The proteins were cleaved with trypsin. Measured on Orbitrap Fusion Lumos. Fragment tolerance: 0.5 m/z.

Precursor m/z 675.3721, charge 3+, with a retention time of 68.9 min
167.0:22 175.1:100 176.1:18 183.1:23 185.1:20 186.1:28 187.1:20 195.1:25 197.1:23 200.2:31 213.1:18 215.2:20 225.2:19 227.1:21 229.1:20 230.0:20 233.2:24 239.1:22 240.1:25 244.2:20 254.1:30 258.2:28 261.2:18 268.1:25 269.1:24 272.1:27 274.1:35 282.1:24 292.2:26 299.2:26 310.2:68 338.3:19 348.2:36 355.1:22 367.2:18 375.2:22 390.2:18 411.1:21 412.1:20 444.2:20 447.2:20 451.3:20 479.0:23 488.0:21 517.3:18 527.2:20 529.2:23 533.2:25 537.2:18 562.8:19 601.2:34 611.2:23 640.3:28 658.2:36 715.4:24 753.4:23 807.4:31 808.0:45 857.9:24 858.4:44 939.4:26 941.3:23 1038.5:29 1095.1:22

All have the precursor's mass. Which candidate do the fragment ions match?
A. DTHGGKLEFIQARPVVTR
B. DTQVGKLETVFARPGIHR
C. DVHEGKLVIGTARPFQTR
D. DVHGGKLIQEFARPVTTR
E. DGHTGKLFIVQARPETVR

Answer E: DGHTGKLFIVQARPETVR.

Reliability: 99%
Peak annotations:
- 175.1: y1
- 310.2: b3
- 858.4: y15++
- 658.2: y11++
- 274.1: y2
- 601.2: y5
- 807.4: y14++
- 939.4: y8-NH3
- 715.4: y12++
- 282.1: a3
- 375.2: y3
- 411.1: b4